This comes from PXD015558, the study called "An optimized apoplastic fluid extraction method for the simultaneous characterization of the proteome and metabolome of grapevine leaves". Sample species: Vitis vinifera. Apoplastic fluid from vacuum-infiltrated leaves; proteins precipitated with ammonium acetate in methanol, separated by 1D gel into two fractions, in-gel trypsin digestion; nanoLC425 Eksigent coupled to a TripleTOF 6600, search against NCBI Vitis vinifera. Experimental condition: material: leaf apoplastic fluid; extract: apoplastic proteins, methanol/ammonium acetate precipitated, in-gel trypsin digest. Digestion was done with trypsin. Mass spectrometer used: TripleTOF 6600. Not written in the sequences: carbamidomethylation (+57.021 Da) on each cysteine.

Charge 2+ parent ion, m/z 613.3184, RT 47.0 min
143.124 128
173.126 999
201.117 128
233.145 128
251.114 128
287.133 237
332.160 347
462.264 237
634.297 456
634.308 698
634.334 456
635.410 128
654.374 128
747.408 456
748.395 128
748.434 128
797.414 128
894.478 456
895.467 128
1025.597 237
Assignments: 173.13 [a2]; 201.12 [b2]; 332.16 [b3]; 462.26 [y4]; 634.31 [y6]; 747.41 [y7]; 894.48 [y8]; 895.47 [y8 M+1]
Peptide: SIMFIGDSLSR (confidence 99%)
Modifications: none | Molecular formula: C53H88N14O17S | Explained intensity: 59% | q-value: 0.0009 | Residues whose order the peaks leave open: S1-I2, G6-D7, S8-R11